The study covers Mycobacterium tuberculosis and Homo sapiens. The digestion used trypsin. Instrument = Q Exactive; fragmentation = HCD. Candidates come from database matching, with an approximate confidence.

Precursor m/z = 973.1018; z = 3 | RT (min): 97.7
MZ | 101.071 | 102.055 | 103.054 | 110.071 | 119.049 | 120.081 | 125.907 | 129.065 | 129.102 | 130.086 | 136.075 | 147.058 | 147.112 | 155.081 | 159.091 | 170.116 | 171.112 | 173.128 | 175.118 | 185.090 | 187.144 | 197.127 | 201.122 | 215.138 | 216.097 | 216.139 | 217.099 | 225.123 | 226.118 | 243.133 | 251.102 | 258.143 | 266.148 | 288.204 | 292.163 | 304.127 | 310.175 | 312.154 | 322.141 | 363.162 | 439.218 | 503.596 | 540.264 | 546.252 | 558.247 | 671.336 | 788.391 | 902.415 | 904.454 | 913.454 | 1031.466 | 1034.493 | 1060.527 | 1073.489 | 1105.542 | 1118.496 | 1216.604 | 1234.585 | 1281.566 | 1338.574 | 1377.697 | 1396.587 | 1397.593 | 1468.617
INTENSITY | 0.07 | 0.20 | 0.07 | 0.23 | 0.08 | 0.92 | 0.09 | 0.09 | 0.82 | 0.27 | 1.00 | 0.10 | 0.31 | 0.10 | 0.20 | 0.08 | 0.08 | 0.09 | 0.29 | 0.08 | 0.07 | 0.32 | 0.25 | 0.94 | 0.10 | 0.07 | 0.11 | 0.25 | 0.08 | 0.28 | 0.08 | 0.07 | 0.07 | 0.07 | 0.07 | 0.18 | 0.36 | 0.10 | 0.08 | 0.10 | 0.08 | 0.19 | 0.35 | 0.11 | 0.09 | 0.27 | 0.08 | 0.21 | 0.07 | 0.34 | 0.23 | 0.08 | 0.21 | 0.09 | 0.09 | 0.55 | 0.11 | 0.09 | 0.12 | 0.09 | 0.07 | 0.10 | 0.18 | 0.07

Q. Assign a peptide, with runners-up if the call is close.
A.
1) ELSSFIDKGQELCADYSENTFTEYK 0.99

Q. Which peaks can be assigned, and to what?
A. imm Q 101.071, a1 102.055, imm F 120.081, y1-H2O 129.102, y1-NH3 130.086, imm Y 136.075, y1 147.112, int. LS-CO 173.128, int. LS 201.122, a2 215.138, int. NT 216.097, a2 13C 216.139, int. LC 217.099, b2-H2O 225.123, b2 243.133, int. YS 251.102, y2-H2O 292.163, int. SSF-H2O 304.127, y2 310.175, b3-H2O 312.154, int. SSF 322.141, int. NTF 363.162, y3 439.218, y4 540.264, b5-H2O 546.252, y6 788.391, y7 902.415, y8 1031.466, b10 1105.542, y9 1118.496, b11 1234.585, y10 1281.566, y11 1396.587

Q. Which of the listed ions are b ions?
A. b2, b10 and b11.